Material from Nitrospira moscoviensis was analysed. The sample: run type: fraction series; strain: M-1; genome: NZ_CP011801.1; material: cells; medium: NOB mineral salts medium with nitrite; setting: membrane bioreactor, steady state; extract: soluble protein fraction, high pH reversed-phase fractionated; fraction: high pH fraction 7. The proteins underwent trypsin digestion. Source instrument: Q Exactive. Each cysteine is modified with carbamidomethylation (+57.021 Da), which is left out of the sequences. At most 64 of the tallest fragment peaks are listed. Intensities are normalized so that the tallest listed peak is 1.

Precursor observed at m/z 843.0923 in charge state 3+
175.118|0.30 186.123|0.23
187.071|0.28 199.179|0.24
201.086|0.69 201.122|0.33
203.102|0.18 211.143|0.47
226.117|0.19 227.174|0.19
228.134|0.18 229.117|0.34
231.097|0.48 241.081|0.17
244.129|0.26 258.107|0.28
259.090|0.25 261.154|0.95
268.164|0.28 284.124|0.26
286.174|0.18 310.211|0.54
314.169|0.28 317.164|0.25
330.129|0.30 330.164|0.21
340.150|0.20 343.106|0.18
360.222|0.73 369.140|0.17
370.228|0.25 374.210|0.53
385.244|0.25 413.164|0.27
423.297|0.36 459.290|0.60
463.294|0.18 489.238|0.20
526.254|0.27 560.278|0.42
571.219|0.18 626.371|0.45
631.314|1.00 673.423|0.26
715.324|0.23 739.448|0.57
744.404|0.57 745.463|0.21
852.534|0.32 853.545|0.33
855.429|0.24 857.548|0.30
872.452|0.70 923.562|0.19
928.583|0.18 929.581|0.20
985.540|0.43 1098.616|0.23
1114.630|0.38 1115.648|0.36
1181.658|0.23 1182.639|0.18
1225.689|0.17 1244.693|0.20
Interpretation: PADEIESMKDLEALLQLAADAQR
P(correct): 99%
Mods: none | Elemental formula: C107H179N29O39S | Theoretical neutral mass: 2526.2636 Da | Precursor error: -3.4 ppm | Intensity explained: 30% | Cleavages seen: 12 of 22 | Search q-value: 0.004 | Protein match: Uncharacterized protein (NITMOv2_4574, A0A0K2GK18) | Taxon: Nitrospira moscoviensis | Precursor neutral mass: 2526.255 Da | Order taken from the database: P1-D3, E6-A13, A21-Q22
Labelled peaks:
ion	m/z
y1	175.118
int(AAD)	258.107
b3	284.124
int(LEA)	314.169
int(IES)	330.164
y3	374.210
b4	413.164
y4	489.238
b5	526.254
y5	560.278
y6	631.314
b13^2	715.324
y7	744.404
y8-NH3	855.429
y8	872.452
y9	985.540
y10	1098.616